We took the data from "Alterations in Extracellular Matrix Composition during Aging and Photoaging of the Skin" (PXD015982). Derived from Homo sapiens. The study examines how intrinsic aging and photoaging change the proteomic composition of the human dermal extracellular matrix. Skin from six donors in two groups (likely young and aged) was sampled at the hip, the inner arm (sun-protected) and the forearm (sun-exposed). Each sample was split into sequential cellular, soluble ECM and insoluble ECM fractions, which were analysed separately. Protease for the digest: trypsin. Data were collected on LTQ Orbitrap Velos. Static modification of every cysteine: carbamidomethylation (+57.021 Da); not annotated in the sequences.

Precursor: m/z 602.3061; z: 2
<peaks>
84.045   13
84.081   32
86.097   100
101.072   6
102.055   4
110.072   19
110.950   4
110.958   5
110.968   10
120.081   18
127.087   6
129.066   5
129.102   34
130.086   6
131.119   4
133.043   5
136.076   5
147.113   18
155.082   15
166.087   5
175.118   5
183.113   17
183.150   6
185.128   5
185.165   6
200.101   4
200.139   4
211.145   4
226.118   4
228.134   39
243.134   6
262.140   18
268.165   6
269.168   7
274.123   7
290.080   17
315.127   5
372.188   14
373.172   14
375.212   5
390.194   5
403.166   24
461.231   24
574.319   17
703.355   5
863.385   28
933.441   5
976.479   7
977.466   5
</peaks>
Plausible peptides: {"AGVLCELAQDK": "99%"}
Error: +0.9 ppm
Share of listed intensity explained: 75%
Bonds covered: 9 of 10
Neutral mass: 1202.598 Da
Assigned peaks: 84.045 E-H2O immonium; 84.081 K-NH3 immonium; 86.097 L/I immonium; 101.072 a2; 102.055 E immonium; 129.066 b2; 129.102 y1-H2O; 130.086 y1-NH3; 133.043 C(cam) immonium; 147.113 y1; 185.128 LA internal; 200.101 AQ internal; 200.139 a3; 228.134 b3; 243.134 EL internal; 262.140 y2; 274.123 LC internal; 290.080 CE internal; 315.127 AQD internal; 372.188 y3-H2O; 373.172 y3-NH3; 390.194 y3; 403.166 LCE internal; 461.231 y4; 574.319 y5; 703.355 y6; 863.385 y7; 976.479 y8